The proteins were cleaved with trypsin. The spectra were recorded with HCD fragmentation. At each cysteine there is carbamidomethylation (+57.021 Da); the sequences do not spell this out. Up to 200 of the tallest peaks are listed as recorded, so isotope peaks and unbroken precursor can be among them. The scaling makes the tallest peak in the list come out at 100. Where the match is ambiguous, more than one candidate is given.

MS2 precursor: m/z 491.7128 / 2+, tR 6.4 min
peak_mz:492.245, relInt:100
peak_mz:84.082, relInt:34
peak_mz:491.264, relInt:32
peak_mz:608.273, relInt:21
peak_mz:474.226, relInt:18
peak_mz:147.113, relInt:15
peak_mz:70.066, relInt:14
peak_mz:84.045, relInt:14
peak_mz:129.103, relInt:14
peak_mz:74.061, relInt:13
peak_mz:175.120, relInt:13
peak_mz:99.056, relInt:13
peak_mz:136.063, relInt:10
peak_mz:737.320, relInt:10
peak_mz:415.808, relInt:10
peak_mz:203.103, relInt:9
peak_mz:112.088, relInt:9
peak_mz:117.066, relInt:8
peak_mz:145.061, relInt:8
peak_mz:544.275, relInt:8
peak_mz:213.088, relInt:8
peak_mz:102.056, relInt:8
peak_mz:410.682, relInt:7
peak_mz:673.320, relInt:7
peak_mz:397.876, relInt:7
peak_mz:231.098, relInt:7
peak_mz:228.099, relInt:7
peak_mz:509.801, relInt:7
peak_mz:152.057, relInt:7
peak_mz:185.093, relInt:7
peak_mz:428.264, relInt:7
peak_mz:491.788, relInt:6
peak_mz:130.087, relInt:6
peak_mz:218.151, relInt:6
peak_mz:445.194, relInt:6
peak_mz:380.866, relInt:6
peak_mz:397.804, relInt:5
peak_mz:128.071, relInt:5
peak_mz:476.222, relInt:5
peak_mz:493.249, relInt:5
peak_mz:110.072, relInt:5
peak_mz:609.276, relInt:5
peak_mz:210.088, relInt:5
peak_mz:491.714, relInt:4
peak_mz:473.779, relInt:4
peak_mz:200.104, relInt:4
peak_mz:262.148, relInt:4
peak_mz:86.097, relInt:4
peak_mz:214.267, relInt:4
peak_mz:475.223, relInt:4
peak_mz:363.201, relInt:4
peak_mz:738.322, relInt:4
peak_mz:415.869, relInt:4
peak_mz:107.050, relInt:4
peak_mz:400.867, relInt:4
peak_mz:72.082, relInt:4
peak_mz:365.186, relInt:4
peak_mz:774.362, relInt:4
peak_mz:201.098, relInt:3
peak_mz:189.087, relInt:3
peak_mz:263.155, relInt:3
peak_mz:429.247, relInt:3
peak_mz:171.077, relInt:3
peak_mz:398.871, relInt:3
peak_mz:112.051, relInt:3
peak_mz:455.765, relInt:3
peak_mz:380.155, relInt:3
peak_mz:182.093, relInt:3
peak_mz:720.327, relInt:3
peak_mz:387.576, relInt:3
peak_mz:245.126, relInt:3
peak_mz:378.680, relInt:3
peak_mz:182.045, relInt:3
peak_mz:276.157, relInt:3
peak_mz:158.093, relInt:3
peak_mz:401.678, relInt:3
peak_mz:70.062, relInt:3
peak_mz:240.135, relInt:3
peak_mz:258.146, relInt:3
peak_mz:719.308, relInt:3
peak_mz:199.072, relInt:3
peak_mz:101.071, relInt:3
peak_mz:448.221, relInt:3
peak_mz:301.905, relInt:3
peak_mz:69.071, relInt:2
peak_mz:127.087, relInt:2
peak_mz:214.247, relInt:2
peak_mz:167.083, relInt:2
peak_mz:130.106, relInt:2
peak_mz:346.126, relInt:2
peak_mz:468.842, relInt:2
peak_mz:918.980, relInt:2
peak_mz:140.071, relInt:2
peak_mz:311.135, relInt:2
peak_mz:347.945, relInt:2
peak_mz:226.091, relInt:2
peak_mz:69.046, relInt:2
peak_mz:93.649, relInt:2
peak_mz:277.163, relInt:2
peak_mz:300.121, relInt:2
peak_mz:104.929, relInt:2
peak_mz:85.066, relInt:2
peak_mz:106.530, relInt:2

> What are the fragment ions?
147.113 → y1
218.151 → y2
365.186 → y3
608.273 → y5
737.320 → y6
145.061 → b2
129.103 → y1-H2O
130.087 → y1-NH3
429.247 → y4-CH4SO
476.222 → y4-NH3
544.275 → y5-CH4SO
673.320 → y6-CH4SO
719.308 → y6-H2O
774.362 → y7-CH4SO
410.682 → y7-H2O²⁺
228.099 → b3-H2O
117.066 → a2
491.714 → precursor²⁺
74.061 → Imm-T
84.045 → Imm-E-H2O
84.082 → Imm-K-NH3
101.071 → Imm-Q
102.056 → Imm-E
130.106 → y1-H2O 13C
609.276 → y5 13C
738.322 → y6 13C

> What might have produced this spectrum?
GSTEDQM[Oxidation]AK
Assignment confidence: very high
Lower-ranked matches: none

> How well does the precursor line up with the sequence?
m/z calculated: 491.7109. Resulting error: +3.8 ppm.

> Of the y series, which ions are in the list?
y1, y2, y3, y5 and y6.

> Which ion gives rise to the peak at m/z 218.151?
m/z 218.151 is identified as y2, representing the last 2 residues (AK), charge 1+.

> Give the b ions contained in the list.
b2.